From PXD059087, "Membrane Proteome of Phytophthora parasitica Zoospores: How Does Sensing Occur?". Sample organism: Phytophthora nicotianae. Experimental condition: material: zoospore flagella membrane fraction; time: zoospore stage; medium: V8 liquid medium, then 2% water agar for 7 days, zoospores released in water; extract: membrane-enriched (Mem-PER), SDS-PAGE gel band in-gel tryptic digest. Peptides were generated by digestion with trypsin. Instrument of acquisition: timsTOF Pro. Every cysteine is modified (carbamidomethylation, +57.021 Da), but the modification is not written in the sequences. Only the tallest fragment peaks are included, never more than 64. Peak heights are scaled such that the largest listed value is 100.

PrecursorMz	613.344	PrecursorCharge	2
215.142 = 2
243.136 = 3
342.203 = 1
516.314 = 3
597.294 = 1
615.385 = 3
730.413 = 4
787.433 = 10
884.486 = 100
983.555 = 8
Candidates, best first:
1. ELVPGDVVEIR (secure)
Chemical formula: C54H92N14O18 | Bond coverage: 6 of 10 | Precursor neutral mass: 1224.673 Da
Marked peaks:
215.142 = 2 a2
243.136 = 3 b2
342.203 = 1 b3
516.314 = 3 y4
597.294 = 1 int. PGDVVE
615.385 = 3 y5
730.413 = 4 y6
787.433 = 10 y7
884.486 = 100 y8
983.555 = 8 y9